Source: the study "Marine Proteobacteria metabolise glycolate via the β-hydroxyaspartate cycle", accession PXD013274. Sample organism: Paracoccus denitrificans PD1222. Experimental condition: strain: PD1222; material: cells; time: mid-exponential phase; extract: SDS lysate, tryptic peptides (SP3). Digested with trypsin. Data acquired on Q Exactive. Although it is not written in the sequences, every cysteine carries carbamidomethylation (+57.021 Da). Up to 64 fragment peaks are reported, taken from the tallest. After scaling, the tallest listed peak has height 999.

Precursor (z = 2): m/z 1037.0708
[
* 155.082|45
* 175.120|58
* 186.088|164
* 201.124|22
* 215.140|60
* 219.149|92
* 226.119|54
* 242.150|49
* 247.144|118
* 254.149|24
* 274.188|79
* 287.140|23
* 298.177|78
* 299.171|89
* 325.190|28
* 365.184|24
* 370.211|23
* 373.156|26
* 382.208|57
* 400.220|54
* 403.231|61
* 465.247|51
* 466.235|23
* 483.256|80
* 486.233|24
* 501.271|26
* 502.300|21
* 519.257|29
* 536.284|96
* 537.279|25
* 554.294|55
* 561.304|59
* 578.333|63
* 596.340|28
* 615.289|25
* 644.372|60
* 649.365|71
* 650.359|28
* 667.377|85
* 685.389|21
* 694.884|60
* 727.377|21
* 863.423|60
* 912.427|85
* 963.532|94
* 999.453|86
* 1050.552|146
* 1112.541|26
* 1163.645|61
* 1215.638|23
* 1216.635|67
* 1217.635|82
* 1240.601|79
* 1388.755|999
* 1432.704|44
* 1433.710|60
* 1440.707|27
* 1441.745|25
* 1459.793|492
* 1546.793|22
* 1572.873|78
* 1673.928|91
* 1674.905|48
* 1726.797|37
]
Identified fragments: 175.120 is y1, 274.188 is y2, 403.231 is y3, 502.300 is y4, 644.372 is y6, 963.532 is y9, 1050.552 is y10, 1163.645 is y11, 1388.755 is y13, 694.884 is y13++, 1459.793 is y14, 1572.873 is y15, 1673.928 is y16, 186.088 is b2, 299.171 is b3, 400.220 is b4, 501.271 is b5, 685.389 is b7, 382.208 is b4-H2O, 483.256 is b5-H2O, 596.340 is b6-H2O, 667.377 is b7-H2O, 201.124 is LS internal, 215.140 is LT internal, 226.119 is PQ internal, 242.150 is QL internal
Ranking: {"GQLTTIAPQLSGYVAAVEVR": 0.99}
PTMs: none
Elemental formula: C92H153N25O29
Calculated mass: 2072.1266 Da
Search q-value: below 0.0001
From protein: Secretion protein HlyD family protein (Pden_2675, A1B5G8)
Position in protein: 46-65
Taxon: Paracoccus denitrificans
Measured neutral mass: 2072.127 Da
Residues whose order the peaks leave open: G1-Q2, P8-Q9, G12-V14